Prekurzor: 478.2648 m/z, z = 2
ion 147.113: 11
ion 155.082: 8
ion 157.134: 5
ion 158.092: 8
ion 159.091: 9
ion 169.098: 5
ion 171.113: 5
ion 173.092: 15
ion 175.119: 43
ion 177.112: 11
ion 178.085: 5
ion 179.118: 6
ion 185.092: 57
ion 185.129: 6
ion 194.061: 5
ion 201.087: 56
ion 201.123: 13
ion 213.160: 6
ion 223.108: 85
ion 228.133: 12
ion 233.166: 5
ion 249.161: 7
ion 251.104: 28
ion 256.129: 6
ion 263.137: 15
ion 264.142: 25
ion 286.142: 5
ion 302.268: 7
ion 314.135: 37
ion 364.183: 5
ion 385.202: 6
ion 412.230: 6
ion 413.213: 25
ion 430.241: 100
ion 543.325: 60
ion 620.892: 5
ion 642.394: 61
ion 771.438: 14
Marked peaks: y1 +R (175.119); y4 +PSA (430.241); y5 +L (543.325); y6 +V (642.394); y7 +E (771.438); b2 +(+42.01)-AA (185.092); b3 +E (314.135); y1-NH3 (158.092); y4-H2O (412.230); y4-NH3 (413.213); a3 (286.142); int. AE-CO (173.092); int. AE (201.087); int. VL (213.160); int. PSA (256.129)
Best candidate: (+42.01)-AAEVLPSAR (prob. 99%)
Mods: acetylation on the N-terminus | Molecular formula: C41H70N12O14 | Calculated monoisotopic mass: 954.5134 Da | Explained intensity: 63% | Bonds covered: 5 of 8 | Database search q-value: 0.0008 | Source protein: DNA-directed RNA polymerase I subunit RPA49 (POLR1E, Q9GZS1) | Position in protein: 2-10 | Stretches of unproven order: A1-A2, P6-A8

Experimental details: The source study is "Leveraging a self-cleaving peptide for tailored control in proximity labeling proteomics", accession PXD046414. Source organism: Homo sapiens. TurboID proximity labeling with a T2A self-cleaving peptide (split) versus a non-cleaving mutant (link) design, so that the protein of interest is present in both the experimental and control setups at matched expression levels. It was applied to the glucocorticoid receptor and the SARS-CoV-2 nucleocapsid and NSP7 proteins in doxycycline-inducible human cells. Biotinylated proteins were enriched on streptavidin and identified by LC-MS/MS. Recorded for this sample: material: cells; extract: streptavidin pull-down of biotinylated proteins. The digestion used trypsin. Instrument for these spectra: Q Exactive HF. Processing: isotope clusters collapsed and converted to charge 1; other peaks left as measured.